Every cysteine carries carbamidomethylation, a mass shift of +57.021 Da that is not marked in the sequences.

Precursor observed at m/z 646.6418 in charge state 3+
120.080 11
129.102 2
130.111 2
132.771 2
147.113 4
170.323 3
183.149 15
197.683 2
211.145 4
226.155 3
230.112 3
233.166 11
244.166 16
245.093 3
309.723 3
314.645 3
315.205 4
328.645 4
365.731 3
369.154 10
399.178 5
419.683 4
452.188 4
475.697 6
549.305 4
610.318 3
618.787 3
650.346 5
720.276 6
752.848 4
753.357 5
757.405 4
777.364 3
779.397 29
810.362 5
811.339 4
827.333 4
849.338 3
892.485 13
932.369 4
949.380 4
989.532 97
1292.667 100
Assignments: 147.113 [y1 +K], 244.166 [y2 +P], 315.205 [y3 +A], 549.305 [y5 +SF], 650.346 [y6 +T], 779.397 [y7 +E], 892.485 [y8 +I], 989.532 [y9 +P], 399.178 [b3 +FNH], 720.276 [b6 +SSM[Oxidation]], 949.380 [b8 +QT], 129.102 [y1-H2O], 226.155 [y2-H2O], 245.093 [b2-NH3], 932.369 [b8-NH3], 183.149 [internal PI-CO], 211.145 [internal PI], 230.112 [internal QT], 120.080 [imm F]
Proposed sequence: FNHSSM[Oxidation]QTPIETSFAPK (0.99)
Elemental formula: C85H128N22O28S
Calculated mass: 1936.8989 Da
Bonds covered: 10 of 16
Protein match: Uncharacterized protein LOC113498993 (LOC113498993, A0A7E5W394)
Residues: 464-480
Taxon: Trichoplusia ni

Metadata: The study's record names Spodoptera frugiperda and Trichoplusia ni. Sample details: strain: High Five; material: cells; extract: tryptic peptides, high pH reversed-phase prefractionated; method: MaxQuant Andromeda peak list, HCD FTMS. Peptides were produced with trypsin as the protease. The software merged each recognised isotope cluster into one peak at charge 1.